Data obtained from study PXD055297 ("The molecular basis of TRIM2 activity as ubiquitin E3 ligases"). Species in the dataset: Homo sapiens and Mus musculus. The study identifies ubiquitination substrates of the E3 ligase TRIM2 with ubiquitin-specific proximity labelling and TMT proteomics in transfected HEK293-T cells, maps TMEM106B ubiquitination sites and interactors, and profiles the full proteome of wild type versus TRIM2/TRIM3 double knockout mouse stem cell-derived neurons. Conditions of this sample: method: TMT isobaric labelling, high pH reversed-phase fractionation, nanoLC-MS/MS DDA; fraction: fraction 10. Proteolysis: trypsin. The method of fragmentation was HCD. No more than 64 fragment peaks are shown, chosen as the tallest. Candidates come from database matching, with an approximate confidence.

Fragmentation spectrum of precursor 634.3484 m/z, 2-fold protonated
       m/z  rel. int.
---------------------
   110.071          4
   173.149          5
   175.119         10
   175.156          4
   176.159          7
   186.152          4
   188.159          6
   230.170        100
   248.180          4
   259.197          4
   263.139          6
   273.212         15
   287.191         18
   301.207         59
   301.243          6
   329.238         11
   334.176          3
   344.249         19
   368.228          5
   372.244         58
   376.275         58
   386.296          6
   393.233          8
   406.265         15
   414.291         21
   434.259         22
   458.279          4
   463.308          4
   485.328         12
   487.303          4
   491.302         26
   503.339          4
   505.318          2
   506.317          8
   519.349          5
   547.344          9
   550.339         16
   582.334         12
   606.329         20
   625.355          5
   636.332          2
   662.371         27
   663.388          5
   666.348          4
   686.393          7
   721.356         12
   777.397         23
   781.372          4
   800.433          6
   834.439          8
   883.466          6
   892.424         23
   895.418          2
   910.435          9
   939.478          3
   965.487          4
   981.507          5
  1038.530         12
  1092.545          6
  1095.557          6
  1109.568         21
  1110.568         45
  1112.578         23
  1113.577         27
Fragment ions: 230.170 -> whole tag, 259.197 -> a1, 287.191 -> b1, 376.275 -> y1, 406.265 -> a2, 434.259 -> b2, 491.302 -> y2, 519.349 -> a3, 547.344 -> b3, 606.329 -> y3, 662.371 -> b4, 721.356 -> y4, 777.397 -> b5, 834.439 -> y5, 892.424 -> b6, 981.507 -> y6
Top candidate: (+229.16)-GFIDDDK(+229.16)
How sure: confident
Formula: C51[13C]8H92N10[15N]2O18
Theoretical neutral mass: 1266.6862 Da
Mass error: -3.1 ppm